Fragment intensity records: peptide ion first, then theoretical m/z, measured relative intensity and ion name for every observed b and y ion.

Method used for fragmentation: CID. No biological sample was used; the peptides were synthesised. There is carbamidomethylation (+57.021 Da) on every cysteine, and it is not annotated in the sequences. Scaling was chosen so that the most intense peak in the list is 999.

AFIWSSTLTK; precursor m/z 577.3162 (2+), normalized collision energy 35
822.436 , 999 y7;
549.324 , 509 y5;
636.356 , 470 y6;
935.520 , 450 y8;
468.263 , 430 y8^2;
219.113 , 250 b2;
332.197 , 230 b3;
518.276 , 160 b4;
462.292 , 80 y4;
541.798 , 80 y9^2;
605.308 , 60 b5;
1007.520 , 60 b9;
248.160 , 30 y2;
361.245 , 30 y3;
692.340 , 30 b6;
906.472 , 30 b8;
318.682 , 20 y6^2;
411.721 , 20 y7^2;
793.388 , 20 b7

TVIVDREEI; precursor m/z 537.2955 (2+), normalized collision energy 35
873.468 , 999 y7;
471.748 , 430 b8^2;
760.384 , 410 y6;
528.303 , 350 b5;
201.123 , 300 b2;
437.237 , 260 y7^2;
661.315 , 260 y5;
942.489 , 240 b8;
314.207 , 160 b3;
813.446 , 120 b7;
413.276 , 100 b4;
390.187 , 40 y3;
486.772 , 40 y8^2;
546.288 , 40 y4;
684.404 , 40 b6;
261.145 , 20 y2;
342.706 , 20 b6^2;
380.695 , 20 y6^2;
407.227 , 20 b7^2

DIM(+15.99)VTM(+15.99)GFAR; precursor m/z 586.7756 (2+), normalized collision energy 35
472.720 , 999 y8^2;
698.329 , 549 y6;
797.397 , 400 y7;
376.154 , 290 b3;
450.246 , 190 y4;
944.433 , 190 y8;
475.222 , 150 b4;
597.281 , 140 y5;
927.395 , 120 b8;
246.156 , 100 y2;
529.262 , 90 y9^2;
576.270 , 70 b5;
998.432 , 60 b9;
723.305 , 50 b6;
393.224 , 40 y3;
229.118 , 30 b2;
780.327 , 30 b7;
175.119 , 20 y1